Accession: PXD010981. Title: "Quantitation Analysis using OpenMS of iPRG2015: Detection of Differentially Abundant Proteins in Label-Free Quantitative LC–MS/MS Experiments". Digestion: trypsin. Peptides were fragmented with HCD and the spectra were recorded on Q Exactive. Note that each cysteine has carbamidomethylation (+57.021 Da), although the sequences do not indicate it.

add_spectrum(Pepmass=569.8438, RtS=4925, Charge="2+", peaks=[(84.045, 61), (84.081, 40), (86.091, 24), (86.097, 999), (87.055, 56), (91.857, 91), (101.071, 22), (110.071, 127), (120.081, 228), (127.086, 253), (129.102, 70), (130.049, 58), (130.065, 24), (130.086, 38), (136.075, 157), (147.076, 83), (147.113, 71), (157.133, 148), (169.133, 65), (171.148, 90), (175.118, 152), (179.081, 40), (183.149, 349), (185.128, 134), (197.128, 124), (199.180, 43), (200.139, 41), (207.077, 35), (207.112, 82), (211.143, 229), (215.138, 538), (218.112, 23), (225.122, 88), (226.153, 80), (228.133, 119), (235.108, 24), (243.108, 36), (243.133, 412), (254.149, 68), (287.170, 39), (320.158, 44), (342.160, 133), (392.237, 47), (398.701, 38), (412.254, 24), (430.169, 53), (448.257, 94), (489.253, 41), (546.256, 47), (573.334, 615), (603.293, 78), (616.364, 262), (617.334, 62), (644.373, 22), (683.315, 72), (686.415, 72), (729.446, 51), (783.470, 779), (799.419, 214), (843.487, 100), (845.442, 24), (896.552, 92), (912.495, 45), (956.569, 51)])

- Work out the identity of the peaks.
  {"84.045": "imm. E-H2O", "86.097": "imm. L/I", "175.118": "y1", "183.149": "internal LP-CO", "211.143": "internal LP", "215.138": "a2", "225.122": "b2-H2O", "243.133": "b2", "287.170": "y5^2", "392.237": "y7^2", "573.334": "y5", "686.415": "y6", "783.470": "y7", "896.552": "y8"}

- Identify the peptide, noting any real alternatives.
  EILPIPSTLR
ID confidence: 0.99

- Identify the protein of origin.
  HMG2-induced ER-remodeling protein 1 (HER1, Q12276), residues 489 to 498; it is shared, with other genes numbering 1.

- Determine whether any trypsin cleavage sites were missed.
  The peptide contains none.

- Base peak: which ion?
  Identity of m/z 86.097: imm. L/I - the immonium ion of leucine or isoleucine.